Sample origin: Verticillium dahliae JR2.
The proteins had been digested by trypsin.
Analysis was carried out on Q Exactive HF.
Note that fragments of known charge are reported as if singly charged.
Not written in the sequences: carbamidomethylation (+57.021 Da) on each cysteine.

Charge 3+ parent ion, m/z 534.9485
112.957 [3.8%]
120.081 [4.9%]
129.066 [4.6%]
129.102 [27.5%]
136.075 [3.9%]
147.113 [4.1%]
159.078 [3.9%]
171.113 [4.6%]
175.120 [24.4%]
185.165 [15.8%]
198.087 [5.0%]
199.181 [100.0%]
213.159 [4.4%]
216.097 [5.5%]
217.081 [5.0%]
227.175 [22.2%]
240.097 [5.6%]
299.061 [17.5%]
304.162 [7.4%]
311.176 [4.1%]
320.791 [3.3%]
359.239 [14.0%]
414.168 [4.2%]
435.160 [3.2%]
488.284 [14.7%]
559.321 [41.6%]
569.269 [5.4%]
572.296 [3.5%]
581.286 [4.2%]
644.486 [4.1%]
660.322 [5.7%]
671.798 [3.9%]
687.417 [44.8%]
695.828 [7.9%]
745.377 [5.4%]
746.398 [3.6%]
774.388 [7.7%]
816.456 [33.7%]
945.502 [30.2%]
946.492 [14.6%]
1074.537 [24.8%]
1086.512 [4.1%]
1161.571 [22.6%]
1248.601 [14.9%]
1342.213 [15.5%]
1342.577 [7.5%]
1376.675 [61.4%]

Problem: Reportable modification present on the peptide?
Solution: No modifications to list.

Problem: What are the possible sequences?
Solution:
1. IIGASSEEEKAELAR (confidence 99%)

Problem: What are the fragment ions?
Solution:
129.066: internal GA
159.078: internal AS
171.113: internal IG
175.120: y1
198.087: internal GAS-H2O
199.181: a2
216.097: internal GAS
217.081: internal SE
227.175: b2
359.239: y3
488.284: y4
559.321: y5
572.296: y10-H2O(2+)
581.286: y10(2+)
660.322: y12(2+)
687.417: y6
745.377: y14(2+)
816.456: y7
945.502: y8
1074.537: y9
1161.571: y10
1248.601: y11
1376.675: y13